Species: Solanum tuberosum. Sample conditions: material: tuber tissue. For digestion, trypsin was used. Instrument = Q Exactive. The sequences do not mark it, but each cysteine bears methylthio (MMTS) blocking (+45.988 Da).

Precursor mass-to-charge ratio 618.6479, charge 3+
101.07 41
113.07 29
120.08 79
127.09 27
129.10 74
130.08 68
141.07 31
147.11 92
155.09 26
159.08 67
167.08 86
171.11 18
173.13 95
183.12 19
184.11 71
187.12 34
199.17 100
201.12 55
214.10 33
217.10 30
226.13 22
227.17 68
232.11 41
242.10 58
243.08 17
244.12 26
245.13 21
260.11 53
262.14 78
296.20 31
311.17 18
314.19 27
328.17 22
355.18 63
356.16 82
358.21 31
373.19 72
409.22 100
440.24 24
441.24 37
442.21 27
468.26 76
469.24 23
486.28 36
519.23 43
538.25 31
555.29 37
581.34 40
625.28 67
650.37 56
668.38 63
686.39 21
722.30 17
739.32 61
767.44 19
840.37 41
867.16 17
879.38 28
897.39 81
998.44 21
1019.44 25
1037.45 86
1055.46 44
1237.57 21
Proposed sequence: QMLLLSLGTGTNSEFDK (prob. 99%)
PTMs: none | Molecular formula: C80H132N20O28S | Precursor error: -1.2 ppm | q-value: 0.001
What each peak is:
ion	m/z
internal LS-CO	173.13
y10-H2O	1037.45
b3-NH3	356.16
y8	897.39
imm F	120.08
y2	262.14
b4-H2O	468.26
b3	373.19
y5	625.28
b6-H2O	668.38
y6	739.32
internal LS	201.12
b2	260.11
y10	1055.46
y10-H2O^2	519.23
a2	232.11
y7	840.37
b5-H2O	581.34
b4	486.28
y4	538.25
y8-H2O	879.38
y9	998.44
internal ML	245.13
b6	686.39
y12-H2O	1237.57
b2-NH3	243.08
y6-NH3	722.30